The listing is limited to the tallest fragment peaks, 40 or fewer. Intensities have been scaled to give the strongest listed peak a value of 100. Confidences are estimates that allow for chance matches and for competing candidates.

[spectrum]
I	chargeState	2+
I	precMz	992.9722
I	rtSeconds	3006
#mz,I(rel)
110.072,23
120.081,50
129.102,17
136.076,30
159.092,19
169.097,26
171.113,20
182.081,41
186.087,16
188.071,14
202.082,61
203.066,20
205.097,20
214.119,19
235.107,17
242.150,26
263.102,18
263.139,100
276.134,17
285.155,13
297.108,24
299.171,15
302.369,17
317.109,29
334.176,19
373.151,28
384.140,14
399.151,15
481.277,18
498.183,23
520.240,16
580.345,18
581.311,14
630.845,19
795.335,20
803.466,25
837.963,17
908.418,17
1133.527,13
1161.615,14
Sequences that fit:
1) DFSGLQM[Oxidation]IGPALAAVNSDY (high)
Monoisotopic mass: 1983.9248 Da | Error: +2.5 ppm | Cleavages seen: 9 of 18 | Protein match: Lpg1974 family pore-forming outer membrane protein (O6C86_10850, A0AAP3HGA8) | Protein's organism: Legionella pneumophila | Measured neutral mass: 1983.930 Da | Residues the ladder does not order: D1-F2, S3-L5, Q6-M7, G9-A11, L12-V15
Peak labels: immonium F = 120.081; y1 = 182.081; immonium Y = 136.076; NSD internal = 317.109; AAV internal = 242.150; y2 = 297.108; y4 = 498.183; b7 = 795.335; b2 = 263.102; b8 = 908.418; a2 = 235.107; b5 = 520.240; GLQ internal = 299.171; y3 = 384.140; AVN internal = 285.155; b11 = 1133.527

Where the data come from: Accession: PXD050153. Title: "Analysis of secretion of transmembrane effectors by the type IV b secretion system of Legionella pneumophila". The sample material stems from Legionella pneumophila. Digested with trypsin. Mass spectrometer Q Exactive, fragmentation HCD.